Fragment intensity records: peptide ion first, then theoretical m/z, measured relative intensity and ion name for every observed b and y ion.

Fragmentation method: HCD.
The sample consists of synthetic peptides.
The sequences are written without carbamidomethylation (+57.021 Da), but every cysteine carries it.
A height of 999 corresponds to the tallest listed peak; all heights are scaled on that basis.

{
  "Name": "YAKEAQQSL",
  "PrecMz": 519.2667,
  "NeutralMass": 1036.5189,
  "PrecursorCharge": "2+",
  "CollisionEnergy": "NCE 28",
  "peak_list": [[132.102,456,"y1"],[219.134,999,"y2"],[235.108,346,"b2"],[347.193,136,"y3"],[492.245,150,"b4"],[563.282,147,"b5"],[675.331,139,"y6"],[691.341,267,"b6"],[819.400,206,"b7"]]
}

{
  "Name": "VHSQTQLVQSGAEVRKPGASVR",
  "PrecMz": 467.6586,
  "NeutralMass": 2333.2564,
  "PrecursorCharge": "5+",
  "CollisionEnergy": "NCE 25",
  "peak_list": [[175.119,22,"y1"],[237.135,84,"b2"],[277.140,93,"b5(2+)"],[293.669,68,"y6(2+)"],[323.870,50,"y9(3+)"],[324.167,30,"b3"],[341.169,155,"b6(2+)"],[366.884,11,"y10(3+)"],[390.563,22,"y11(3+)"],[397.711,178,"b7(2+)"],[409.570,130,"y12(3+)"],[435.767,34,"y8(2+)"],[438.581,539,"y13(3+)"],[447.246,40,"b8(2+)"],[452.225,150,"b4"],[481.267,926,"y14(3+)"],[485.301,148,"y9(2+)"],[489.278,20,"y5"],[514.290,801,"y15(3+)"],[549.823,95,"y10(2+)"],[551.985,516,"y16(3+)"],[553.273,122,"b5"],[585.341,74,"y11(2+)"],[586.331,86,"y6"],[613.852,310,"y12(2+)"],[657.368,999,"y13(2+)"],[681.331,404,"b6"],[683.341,31,"b13(2+)"],[721.397,520,"y14(2+)"],[770.931,77,"y15(2+)"],[794.416,296,"b7"],[893.484,22,"b8"]]
}

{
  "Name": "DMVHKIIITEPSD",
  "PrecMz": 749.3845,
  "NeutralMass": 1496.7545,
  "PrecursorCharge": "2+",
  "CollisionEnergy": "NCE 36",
  "peak_list": [[134.045,20,"y1"],[221.077,274,"y2"],[247.075,80,"b2"],[318.130,999,"y3"],[346.143,14,"b3"],[419.236,3,"b7(2+)"],[447.172,12,"y4"],[483.202,212,"b4"],[526.302,4,"b9(2+)"],[611.297,219,"b5"],[724.381,268,"b6"],[837.465,150,"b7"],[950.549,49,"b8"],[1051.597,23,"b9"],[1152.626,8,"y10"],[1180.639,25,"b10"]]
}

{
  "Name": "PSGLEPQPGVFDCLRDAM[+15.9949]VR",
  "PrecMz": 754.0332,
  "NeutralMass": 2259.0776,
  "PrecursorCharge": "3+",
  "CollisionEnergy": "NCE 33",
  "peak_list": [[175.119,121,"y1"],[185.092,124,"b2"],[242.114,260,"b3"],[274.187,10,"y2"],[355.198,196,"b4"],[484.240,272,"b5"],[492.260,86,"y4"],[518.755,88,"y8(2+)"],[576.268,10,"y9(2+)"],[581.293,15,"b6"],[607.287,9,"y5"],[649.803,14,"y10(2+)"],[709.352,33,"b7"],[727.848,41,"y12(2+)"],[776.374,379,"y13(2+)"],[840.403,46,"y14(2+)"],[888.930,999,"y15(2+)"],[953.451,125,"y16(2+)"],[1009.993,30,"y17(2+)"],[1036.503,29,"y8"],[1038.504,96,"y18(2+)"],[1082.020,99,"y19(2+)"]]
}

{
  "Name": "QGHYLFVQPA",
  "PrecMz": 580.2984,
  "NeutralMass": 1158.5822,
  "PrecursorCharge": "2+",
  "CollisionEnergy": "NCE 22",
  "peak_list": [[187.108,999,"y2"],[315.166,44,"y3"],[423.219,36,"b7(2+)"],[487.248,136,"b8(2+)"],[535.775,28,"b9(2+)"],[599.294,44,"b5"],[746.362,61,"b6"],[845.430,179,"b7"],[973.489,899,"b8"],[974.509,360,"y8"]]
}

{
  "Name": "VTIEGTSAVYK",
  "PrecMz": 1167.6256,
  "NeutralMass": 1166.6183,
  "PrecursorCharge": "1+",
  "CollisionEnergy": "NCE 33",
  "peak_list": [[147.113,174,"y1"],[201.123,257,"b2"],[310.176,990,"y2"],[314.207,58,"b3"],[409.245,546,"y3"],[443.250,308,"b4"],[480.282,800,"y4"],[500.271,172,"b5"],[567.314,925,"y5"],[601.319,176,"b6"],[668.361,376,"y6"],[688.351,191,"b7"],[725.383,999,"y7"],[759.388,601,"b8"],[854.425,533,"y8"],[858.457,303,"b9"],[967.509,330,"y9"],[1021.520,65,"b10"],[1068.557,126,"y10"]]
}

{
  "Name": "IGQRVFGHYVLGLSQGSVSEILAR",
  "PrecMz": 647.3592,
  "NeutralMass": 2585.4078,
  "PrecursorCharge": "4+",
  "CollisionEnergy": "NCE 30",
  "peak_list": [[171.113,42,"b2"],[175.119,99,"y1"],[246.156,109,"y2"],[299.168,13,"b8(3+)"],[299.171,13,"b3"],[344.703,28,"y6(2+)"],[359.240,190,"y3"],[394.237,16,"y7(2+)"],[443.247,16,"b12(3+)"],[448.248,120,"b8(2+)"],[472.324,295,"y4"],[509.953,51,"b14(3+)"],[529.780,238,"b9(2+)"],[571.646,88,"b16(3+)"],[579.314,270,"b10(2+)"],[600.657,19,"b17(3+)"],[601.367,240,"y5"],[635.856,173,"b11(2+)"],[664.367,619,"b12(2+)"],[678.365,21,"y19(3+)"],[688.399,999,"y6"],[720.909,335,"b13(2+)"],[743.399,109,"b21(3+)"],[764.425,162,"b14(2+)"],[764.938,137,"y15(2+)"],[787.467,187,"y7"],[828.454,66,"b15(2+)"],[856.965,110,"b16(2+)"],[874.499,91,"y8"],[895.490,55,"b8"],[900.481,101,"b17(2+)"],[931.521,209,"y9"],[1058.553,49,"b9"],[1157.621,26,"b10"]]
}

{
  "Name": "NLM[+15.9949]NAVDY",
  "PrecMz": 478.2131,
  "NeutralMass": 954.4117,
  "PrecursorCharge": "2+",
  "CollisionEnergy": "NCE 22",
  "peak_list": [[182.081,999,"y1"],[297.108,646,"y2"],[560.250,495,"b5"],[659.318,298,"b6"],[774.345,187,"b7"]]
}

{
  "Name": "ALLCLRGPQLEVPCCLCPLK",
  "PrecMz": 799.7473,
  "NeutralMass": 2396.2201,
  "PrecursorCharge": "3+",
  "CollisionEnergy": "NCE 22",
  "peak_list": [[147.113,42,"y1"],[185.128,93,"b2"],[298.213,58,"b3"],[357.250,65,"y3"],[458.243,36,"b4"],[475.716,10,"y7(2+)"],[505.284,103,"b9(2+)"],[517.280,37,"y4"],[524.243,734,"y8(2+)"],[561.826,146,"b10(2+)"],[571.327,23,"b5"],[573.777,135,"y9(2+)"],[626.348,872,"b11(2+)"],[630.364,13,"y5"],[675.882,336,"b12(2+)"],[694.840,10,"y11(2+)"],[727.428,58,"b6"],[790.395,54,"y6"],[807.396,11,"y13(2+)"],[835.907,15,"y14(2+)"],[884.439,21,"b15(2+)"],[913.957,42,"y15(2+)"],[940.981,15,"b16(2+)"],[950.426,37,"y7"],[970.499,29,"y16(2+)"],[1009.561,62,"b9"],[1020.996,21,"b17(2+)"],[1047.478,999,"y8"],[1050.515,142,"y17(2+)"],[1069.522,66,"b18(2+)"],[1107.057,94,"y18(2+)"],[1122.645,26,"b10"],[1126.065,15,"b19(2+)"],[1146.547,75,"y9"],[1251.688,104,"b11"],[1275.589,25,"y10"],[1350.756,202,"b12"]]
}

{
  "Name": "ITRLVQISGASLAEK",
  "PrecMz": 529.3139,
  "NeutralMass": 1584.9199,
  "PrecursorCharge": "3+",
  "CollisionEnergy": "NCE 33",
  "peak_list": [[147.113,599,"y1"],[215.139,111,"b2"],[276.155,199,"y2"],[347.193,227,"y3"],[356.229,186,"b6(2+)"],[371.240,77,"b3"],[547.309,233,"y5"],[583.393,526,"b5"],[618.346,91,"y6"],[675.367,540,"y7"],[711.451,999,"b6"],[762.399,809,"y8"],[824.535,94,"b7"],[875.483,169,"y9"]]
}

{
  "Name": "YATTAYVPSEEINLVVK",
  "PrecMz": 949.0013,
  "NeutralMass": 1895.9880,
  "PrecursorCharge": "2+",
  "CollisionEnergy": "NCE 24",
  "peak_list": [[147.113,7,"y1"],[235.108,30,"b2"],[246.181,17,"y2"],[336.155,58,"b3"],[345.250,19,"y3"],[437.203,40,"b4"],[458.334,6,"y4"],[508.240,83,"b5"],[564.319,13,"y10(2+)"],[572.377,12,"y5"],[613.853,7,"y11(2+)"],[671.304,93,"b6"],[685.461,11,"y6"],[770.372,119,"b7"],[781.427,5,"y14(2+)"],[814.503,10,"y7"],[831.951,10,"y15(2+)"],[867.425,4,"b8"],[943.546,6,"y8"],[1030.578,18,"y9"],[1127.631,999,"y10"],[1226.699,194,"y11"],[1389.762,226,"y12"],[1439.669,4,"b13"],[1460.800,60,"y13"],[1552.753,3,"b14"],[1561.847,20,"y14"],[1662.895,5,"y15"]]
}

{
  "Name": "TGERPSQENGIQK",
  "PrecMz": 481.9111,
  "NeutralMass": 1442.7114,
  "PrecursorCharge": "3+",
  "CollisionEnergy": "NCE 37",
  "peak_list": [[147.113,933,"y1"],[159.076,883,"b2"],[222.614,75,"b4(2+)"],[271.140,79,"b5(2+)"],[275.171,999,"y2"],[288.119,53,"b3"],[314.656,74,"b6(2+)"],[378.685,87,"b7(2+)"],[388.255,198,"y3"],[443.207,40,"b8(2+)"],[444.220,475,"b4"],[445.277,939,"y4"],[452.230,63,"y8(2+)"],[500.228,36,"b9(2+)"],[500.757,33,"y9(2+)"],[528.739,46,"b10(2+)"],[541.273,34,"b5"],[559.320,368,"y5"],[578.807,113,"y10(2+)"],[628.305,499,"b6"],[643.328,209,"y11(2+)"],[671.839,720,"y12(2+)"],[688.362,255,"y6"],[756.363,739,"b7"],[816.421,42,"y7"],[885.406,170,"b8"],[903.453,39,"y8"],[1000.506,112,"y9"],[1056.470,168,"b10"],[1169.555,112,"b11"]]
}

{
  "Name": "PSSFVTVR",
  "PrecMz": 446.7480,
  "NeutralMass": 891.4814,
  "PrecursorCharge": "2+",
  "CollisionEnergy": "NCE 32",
  "peak_list": [[175.119,135,"y1"],[185.092,144,"b2"],[272.124,27,"b3"],[274.187,21,"y2"],[375.235,131,"y3"],[419.193,18,"b4"],[474.303,177,"y4"],[621.372,179,"y5"],[708.404,622,"y6"],[718.377,6,"b7"],[795.436,999,"y7"]]
}